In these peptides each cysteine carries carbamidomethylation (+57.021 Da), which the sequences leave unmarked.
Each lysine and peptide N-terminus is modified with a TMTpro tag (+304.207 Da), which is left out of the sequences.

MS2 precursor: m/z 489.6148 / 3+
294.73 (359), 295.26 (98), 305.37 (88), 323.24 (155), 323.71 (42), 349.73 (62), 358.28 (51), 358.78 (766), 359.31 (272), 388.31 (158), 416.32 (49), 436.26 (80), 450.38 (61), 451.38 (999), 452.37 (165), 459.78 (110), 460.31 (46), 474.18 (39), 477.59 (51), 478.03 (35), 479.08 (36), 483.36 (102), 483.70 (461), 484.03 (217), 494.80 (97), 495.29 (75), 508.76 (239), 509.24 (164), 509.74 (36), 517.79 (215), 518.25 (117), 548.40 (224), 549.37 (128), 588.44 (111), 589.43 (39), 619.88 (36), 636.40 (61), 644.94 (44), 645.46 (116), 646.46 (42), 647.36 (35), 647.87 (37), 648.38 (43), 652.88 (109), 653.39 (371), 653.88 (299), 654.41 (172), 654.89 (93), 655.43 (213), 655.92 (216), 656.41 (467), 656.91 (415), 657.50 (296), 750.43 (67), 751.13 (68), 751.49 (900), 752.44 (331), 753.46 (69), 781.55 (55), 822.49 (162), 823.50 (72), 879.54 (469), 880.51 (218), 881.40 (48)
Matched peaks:
294.73 y2++
323.24 y3++
358.78 y4++
416.32 y5++
436.26 b1+
451.38 y1+
452.37 y1+ M+1
459.78 y6++
483.70 precursor-H2O+++
508.76 b7++
588.44 y2+
589.43 y2+ M+1
636.40 b3+
645.46 y3+
646.46 y3+ M+1
751.49 b4+
752.44 b4+ M+1
822.49 b5+
823.50 b5+ M+1
879.54 b6+
880.51 b6+ M+1
Assignment: MLSDAGHK, probability 99%
Modifications: only the fixed ones; Elemental formula: C51[13C]14H109N13[15N]4O18S; Calculated monoisotopic mass: 1465.8208 Da; Precursor error: +1.2 ppm; Backbone bonds with an ion: 7 of 7; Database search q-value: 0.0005; From protein: Amine oxidase (IL4I1, F6PJF4); Location: 99-106; Observed mass: 1465.823 Da

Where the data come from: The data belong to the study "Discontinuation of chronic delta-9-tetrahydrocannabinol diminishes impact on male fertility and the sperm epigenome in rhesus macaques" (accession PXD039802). Sample species: Macaca mulatta. Experimental condition: run type: fraction series; material: seminal fluid; mixed conditions: pre-THC, moderate THC, heavy THC and post-discontinuation samples plus pooled reference. The sample was digested using trypsin. Analysis was carried out on Orbitrap Fusion. Low-resolution MS/MS; allow 0.5 m/z on fragment masses.